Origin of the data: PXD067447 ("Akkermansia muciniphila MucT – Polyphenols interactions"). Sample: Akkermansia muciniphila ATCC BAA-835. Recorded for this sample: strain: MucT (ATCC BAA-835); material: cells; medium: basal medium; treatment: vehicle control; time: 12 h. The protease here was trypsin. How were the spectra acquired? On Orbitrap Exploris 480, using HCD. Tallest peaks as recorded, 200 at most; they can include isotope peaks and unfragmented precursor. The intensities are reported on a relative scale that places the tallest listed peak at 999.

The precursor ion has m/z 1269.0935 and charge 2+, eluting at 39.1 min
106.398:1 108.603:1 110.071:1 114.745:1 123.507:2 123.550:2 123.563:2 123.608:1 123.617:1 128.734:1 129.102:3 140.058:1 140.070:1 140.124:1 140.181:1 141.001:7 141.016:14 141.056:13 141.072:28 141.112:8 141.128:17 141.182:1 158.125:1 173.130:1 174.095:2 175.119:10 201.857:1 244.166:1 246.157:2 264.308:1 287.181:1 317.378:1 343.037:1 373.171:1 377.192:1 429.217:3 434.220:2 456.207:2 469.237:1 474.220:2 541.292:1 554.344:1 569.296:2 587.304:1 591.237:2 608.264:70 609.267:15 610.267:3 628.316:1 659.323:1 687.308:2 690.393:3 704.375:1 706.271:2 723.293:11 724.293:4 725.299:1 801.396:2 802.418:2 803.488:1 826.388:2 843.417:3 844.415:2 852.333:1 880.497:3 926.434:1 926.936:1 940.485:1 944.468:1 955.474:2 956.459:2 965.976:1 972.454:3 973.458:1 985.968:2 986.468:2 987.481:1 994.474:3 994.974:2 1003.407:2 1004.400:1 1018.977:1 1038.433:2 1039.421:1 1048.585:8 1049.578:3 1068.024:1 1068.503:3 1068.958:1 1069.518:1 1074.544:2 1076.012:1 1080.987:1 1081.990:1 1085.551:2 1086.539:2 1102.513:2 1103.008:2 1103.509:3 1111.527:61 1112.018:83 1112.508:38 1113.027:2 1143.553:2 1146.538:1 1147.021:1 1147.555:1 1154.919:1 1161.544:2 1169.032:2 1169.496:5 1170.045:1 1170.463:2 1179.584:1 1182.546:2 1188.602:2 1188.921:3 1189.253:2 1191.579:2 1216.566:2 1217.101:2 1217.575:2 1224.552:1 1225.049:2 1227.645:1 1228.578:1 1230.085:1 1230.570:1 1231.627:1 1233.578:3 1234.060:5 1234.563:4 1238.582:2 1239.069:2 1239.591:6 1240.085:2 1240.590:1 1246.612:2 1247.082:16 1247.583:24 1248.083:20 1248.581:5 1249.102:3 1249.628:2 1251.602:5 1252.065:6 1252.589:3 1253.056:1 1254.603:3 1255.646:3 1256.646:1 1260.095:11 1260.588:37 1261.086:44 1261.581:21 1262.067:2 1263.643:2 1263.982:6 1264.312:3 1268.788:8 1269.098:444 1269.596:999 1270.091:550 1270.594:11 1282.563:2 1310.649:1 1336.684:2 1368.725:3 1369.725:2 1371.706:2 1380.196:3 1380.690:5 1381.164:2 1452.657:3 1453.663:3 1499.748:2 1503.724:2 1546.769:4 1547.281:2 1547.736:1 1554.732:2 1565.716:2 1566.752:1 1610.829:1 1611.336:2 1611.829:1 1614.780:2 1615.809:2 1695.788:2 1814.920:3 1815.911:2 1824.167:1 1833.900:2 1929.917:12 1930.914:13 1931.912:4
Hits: {"TVDSFHRELGLIMWEDC(pam)GMAR": "90%"}
Modifications: propionamide on C17
Formula: C109H169N31O33S3
Calculated monoisotopic mass: 2536.1661 Da
Bond coverage: 18 of 20
From protein: succinate dehydrogenase (Amuc_0985, B2UQS9)
Precursor neutral mass: 2536.172 Da
Residues the ladder does not order: T1-V2, G10-L11
Annotated peaks: 1269.596 [precursor^2 iso1], 1270.091 [precursor^2 iso2], 1269.098 [precursor^2], 608.264 [y5], 1111.527 [y18^2], 1261.086 [precursor-NH3^2 iso1], 1260.588 [precursor-NH3^2], 1261.581 [precursor-NH3^2 iso2], 609.267 [y5 iso1], 1930.914 [b16 iso1], 1929.917 [b16], 1270.594 [precursor^2 iso3], 723.293 [y6], 1260.095 [precursor-H2O^2], 175.119 [y1], 1931.912 [b16 iso2], 724.293 [y6 iso1], 1103.509 [y18-H2O^2 iso2], 843.417 [b7], 1453.663 [y12 iso1], 1255.646 [b11], 1452.657 [y12], 610.267 [y5 iso2], 1068.503 [b9-NH3], 994.474 [y16^2], 972.454 [b8], 1368.725 [b12], 1814.920 [b15], 434.220 [y4], 1085.551 [b9], 1565.716 [y13], 1103.008 [y18-H2O^2 iso1], 994.974 [y16^2 iso1], 1815.911 [b15 iso1], 844.415 [b7 iso1], 1102.513 [y18-H2O^2], 1499.748 [b13], 986.468 [y16-NH3^2 iso1], 1038.433 [y8], 1282.563 [y10], 246.157 [y2], 687.308 [b6], 706.271 [y6-NH3], 826.388 [b7-NH3], 1169.032 [y19^2], 1369.725 [b12 iso1], 591.237 [y5-NH3], 985.968 [y16-NH3^2], 956.459 [b16-H2O^2], 1068.024 [y17^2], 852.333 [y7], 110.071 [immonium H], 973.458 [b8 iso1], 1547.736 [y13-H2O], 1256.646 [b11 iso1], 1146.538 [b19^2], 1080.987 [b18^2], 628.316 [b11^2], 1227.645 [a11], 725.299 [y6 iso2], 173.130 [a2], 377.192 [y3]